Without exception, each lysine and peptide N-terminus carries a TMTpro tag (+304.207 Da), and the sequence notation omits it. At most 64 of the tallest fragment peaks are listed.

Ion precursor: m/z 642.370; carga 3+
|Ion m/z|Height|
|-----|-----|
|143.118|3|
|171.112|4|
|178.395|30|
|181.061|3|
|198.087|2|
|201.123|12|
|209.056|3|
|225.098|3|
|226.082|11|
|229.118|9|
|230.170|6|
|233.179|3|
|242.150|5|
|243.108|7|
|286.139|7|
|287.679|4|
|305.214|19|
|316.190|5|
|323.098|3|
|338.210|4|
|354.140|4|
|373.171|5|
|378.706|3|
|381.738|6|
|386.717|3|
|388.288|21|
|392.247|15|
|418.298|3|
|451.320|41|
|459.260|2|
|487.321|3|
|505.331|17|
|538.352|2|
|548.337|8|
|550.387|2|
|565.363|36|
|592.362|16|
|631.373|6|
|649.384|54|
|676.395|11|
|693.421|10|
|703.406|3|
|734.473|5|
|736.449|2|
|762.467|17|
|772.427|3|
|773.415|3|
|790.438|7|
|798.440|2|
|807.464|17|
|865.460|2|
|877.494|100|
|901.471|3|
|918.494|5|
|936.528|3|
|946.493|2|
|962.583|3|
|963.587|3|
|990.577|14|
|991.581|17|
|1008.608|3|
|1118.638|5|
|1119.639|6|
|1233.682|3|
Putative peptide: SLSGLDLQNQNK, probability 0.99
Modifications: only the fixed ones
Calculated mass: 1924.0875 Da
Explained intensity: 76%
Backbone bonds with an ion: 11 of 11
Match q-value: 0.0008
Protein match: RNA-binding protein PIN4 (PIN4, P34217)
Protein positions: 653-664
Organism: Saccharomyces cerevisiae
Observed mass: 1924.088 Da
Order taken from the database: none
Ions assigned:
mz,ion
143.118,internal-GL-CO
171.112,internal-GL
201.123,internal-LS
229.118,internal-LD
242.150,internal-LQ
243.108,internal-QN
286.139,internal-GLD
305.214,tag ion
373.171,internal-SGLD
392.247,b1
451.320,y1
487.321,b2-H2O
505.331,b2
548.337,y2-NH3
565.363,y2
592.362,b3
631.373,b4-H2O
649.384,b4
676.395,y3-NH3
693.421,y3
734.473,a5
762.467,b5
790.438,y4-NH3
807.464,y4
877.494,b6
918.494,y5-NH3
962.583,a7
963.587,a7 13C
990.577,b7
991.581,b7 13C
1118.638,b8
1119.639,b8 13C

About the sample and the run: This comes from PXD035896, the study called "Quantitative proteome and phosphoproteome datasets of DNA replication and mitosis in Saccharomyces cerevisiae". The analysed material came from Saccharomyces cerevisiae. Sample conditions: strain: W303; material: cells; genotype: wild type; medium: YEPD (yeast extract, peptone, glucose); method: TMT isobaric labelling. Proteins were subjected to digestion with trypsin. Fragment ions were generated by HCD.